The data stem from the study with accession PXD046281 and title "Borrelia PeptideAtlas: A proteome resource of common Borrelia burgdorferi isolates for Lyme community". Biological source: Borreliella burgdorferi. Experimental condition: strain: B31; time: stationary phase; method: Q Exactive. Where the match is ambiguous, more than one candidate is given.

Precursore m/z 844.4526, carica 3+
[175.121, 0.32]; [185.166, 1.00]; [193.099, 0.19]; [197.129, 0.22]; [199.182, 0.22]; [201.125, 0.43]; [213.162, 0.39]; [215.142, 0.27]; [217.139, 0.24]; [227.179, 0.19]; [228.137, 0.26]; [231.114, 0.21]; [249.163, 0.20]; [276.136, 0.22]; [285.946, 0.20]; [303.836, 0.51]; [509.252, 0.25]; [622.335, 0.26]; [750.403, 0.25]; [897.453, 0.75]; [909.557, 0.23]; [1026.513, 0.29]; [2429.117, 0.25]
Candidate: unassigned
Neutral mass: 2530.336 Da